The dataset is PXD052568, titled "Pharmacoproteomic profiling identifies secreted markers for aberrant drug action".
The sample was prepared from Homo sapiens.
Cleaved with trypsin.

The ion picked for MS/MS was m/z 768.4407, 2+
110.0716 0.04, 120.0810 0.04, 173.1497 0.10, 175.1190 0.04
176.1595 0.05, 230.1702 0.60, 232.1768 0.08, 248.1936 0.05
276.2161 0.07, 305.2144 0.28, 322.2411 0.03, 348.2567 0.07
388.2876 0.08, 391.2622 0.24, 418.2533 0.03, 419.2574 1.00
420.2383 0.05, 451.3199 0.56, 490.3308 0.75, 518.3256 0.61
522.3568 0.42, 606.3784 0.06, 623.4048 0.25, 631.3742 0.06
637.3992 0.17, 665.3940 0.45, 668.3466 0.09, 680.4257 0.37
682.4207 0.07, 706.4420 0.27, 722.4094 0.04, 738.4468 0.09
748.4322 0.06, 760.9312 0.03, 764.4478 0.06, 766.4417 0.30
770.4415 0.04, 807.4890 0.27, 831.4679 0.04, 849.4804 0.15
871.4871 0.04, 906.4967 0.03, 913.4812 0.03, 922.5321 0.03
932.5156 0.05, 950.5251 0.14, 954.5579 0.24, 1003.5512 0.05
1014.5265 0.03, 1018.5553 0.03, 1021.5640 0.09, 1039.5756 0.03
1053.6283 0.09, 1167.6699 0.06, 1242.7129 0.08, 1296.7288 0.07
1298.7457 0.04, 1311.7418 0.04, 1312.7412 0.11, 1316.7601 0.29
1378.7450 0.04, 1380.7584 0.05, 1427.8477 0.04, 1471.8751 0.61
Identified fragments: 451.32 (y1), 522.36 (y2), 623.40 (y3), 770.44 (y4), 871.49 (y5), 1018.56 (y6), 419.26 (b1), 518.33 (b2), 665.39 (b3), 766.44 (b4), 913.48 (b5), 1014.53 (b6), 606.38 (y3-NH3), 706.44 (y4-CH4SO), 807.49 (y5-CH4SO), 954.56 (y6-CH4SO), 1053.63 (y7-CH4SO), 748.43 (b4-H2O), 849.48 (b5-CH4SO), 950.53 (b6-CH4SO), 1021.56 (b7-CH4SO), 391.26 (a1), 490.33 (a2), 637.40 (a3), 738.45 (a4), 120.08 (Imm-F), 305.21 (cleaved tag)
Best match: (tmtpro)-NVFTM(ox)TAK(tmtpro)
Match confidence: 99%
Modified residues: a TMTpro tag on the N-terminus, oxidation on M5 and a TMTpro tag on K8
Monoisotopic mass: 1534.8674 Da
Precursor error: -0.4 ppm
Explained intensity: 64%
Backbone bonds with an ion: 7 of 7
From protein: Small ribosomal subunit protein uS5m (MRPS5, P82675)
Protein's organism: Homo sapiens
Neutral mass: 1534.867 Da
Residues the ladder does not order: none